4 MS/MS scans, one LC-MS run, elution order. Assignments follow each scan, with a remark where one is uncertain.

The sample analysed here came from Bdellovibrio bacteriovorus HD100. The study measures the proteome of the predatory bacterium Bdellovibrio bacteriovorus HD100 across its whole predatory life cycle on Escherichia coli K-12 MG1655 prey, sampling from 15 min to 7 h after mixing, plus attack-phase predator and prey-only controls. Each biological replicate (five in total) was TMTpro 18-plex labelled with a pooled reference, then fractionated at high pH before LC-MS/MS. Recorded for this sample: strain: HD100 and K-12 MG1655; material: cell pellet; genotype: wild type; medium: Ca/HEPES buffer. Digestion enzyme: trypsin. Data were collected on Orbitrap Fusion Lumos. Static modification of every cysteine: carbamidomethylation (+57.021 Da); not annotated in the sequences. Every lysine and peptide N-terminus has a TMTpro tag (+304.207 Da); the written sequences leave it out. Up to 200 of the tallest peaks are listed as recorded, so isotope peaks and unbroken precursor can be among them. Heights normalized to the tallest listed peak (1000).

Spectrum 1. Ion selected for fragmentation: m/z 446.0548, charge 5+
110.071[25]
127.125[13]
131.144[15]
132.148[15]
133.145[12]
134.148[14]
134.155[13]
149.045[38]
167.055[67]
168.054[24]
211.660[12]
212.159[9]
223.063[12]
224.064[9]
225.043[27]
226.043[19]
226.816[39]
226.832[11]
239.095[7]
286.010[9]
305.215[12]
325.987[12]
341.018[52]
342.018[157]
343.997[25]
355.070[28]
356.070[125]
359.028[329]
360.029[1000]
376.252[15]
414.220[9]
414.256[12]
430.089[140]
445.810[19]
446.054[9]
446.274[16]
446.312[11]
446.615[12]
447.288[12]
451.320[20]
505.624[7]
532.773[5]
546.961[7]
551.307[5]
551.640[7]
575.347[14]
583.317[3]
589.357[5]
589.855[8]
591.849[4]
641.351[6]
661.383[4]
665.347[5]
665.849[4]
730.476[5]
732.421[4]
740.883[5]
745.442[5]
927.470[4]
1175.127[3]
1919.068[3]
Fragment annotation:
mz,ion
451.320,y1 +K
505.624,y7^3+
551.307,y8^3+ +H
376.252,b1 +A
575.347,b3 +AQ
414.220,b5^2+ +HD
546.961,b9^3+
446.054,parent^5+
110.071,imm(H)
305.215,intact tag
127.125,reporter ion
131.144,reporter ion
132.148,reporter ion
133.145,reporter ion
134.148,reporter ion
134.155,reporter ion
551.640,y8^3+ 13C
Possible identities: {"AAQHDYKTDHK": 0.45}

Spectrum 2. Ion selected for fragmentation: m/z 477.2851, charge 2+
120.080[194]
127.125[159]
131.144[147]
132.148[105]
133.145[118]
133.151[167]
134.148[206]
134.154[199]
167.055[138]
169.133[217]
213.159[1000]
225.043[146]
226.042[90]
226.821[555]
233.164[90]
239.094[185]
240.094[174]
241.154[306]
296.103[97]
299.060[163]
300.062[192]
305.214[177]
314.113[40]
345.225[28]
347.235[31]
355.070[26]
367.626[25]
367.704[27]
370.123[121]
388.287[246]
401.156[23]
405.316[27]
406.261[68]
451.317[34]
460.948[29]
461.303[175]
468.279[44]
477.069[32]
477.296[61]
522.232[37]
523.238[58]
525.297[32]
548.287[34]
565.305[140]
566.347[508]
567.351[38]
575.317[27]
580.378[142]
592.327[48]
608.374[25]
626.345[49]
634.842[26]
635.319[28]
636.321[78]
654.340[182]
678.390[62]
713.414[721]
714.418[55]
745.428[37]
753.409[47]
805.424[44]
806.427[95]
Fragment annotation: -
Possible identities: no reliable match

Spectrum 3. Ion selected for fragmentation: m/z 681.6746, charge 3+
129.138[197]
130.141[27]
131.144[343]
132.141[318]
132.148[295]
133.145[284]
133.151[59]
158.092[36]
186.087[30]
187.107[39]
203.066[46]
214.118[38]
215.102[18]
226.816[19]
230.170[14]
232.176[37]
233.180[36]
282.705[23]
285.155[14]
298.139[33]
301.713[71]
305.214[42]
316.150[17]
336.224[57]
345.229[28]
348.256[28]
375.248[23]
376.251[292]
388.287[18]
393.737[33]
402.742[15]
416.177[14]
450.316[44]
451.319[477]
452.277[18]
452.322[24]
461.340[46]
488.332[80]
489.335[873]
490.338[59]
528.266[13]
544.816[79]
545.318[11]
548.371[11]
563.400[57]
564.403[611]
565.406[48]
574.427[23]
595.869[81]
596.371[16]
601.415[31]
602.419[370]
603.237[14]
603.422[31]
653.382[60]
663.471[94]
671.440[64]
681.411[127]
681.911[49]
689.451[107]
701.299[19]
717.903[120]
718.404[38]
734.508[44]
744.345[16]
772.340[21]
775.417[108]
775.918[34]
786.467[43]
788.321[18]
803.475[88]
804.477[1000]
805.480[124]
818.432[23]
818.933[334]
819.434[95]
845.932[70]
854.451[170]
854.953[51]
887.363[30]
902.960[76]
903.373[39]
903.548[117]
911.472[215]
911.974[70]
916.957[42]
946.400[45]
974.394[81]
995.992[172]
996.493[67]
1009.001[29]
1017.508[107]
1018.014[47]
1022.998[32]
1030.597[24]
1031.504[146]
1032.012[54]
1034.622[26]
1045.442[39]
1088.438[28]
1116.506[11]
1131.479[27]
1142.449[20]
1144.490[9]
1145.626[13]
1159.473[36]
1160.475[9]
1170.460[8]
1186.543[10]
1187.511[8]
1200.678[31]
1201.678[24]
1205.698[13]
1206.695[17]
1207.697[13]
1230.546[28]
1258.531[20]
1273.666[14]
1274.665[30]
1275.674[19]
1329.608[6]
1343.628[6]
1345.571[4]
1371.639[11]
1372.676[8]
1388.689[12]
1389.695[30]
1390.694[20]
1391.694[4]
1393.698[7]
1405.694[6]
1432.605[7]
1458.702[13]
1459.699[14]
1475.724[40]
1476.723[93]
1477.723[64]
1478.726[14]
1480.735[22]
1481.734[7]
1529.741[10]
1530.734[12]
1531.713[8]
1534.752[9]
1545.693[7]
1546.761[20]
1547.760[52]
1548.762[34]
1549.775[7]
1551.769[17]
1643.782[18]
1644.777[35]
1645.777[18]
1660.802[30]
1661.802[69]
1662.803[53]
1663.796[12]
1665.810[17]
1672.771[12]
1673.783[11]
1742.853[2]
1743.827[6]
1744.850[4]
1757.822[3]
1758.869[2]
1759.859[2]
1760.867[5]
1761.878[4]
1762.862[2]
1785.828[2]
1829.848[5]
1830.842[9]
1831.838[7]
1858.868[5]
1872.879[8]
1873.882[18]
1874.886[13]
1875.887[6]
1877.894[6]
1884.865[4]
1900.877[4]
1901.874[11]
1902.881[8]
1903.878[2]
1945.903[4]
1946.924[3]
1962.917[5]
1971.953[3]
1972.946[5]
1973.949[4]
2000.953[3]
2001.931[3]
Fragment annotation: -
Possible identities: no peptide assigned

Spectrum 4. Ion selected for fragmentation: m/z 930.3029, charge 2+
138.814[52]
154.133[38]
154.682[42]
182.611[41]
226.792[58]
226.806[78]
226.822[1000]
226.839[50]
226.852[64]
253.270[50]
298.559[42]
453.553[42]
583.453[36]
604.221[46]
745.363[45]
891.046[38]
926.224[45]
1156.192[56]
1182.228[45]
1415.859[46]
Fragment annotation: -
Possible identities: unidentified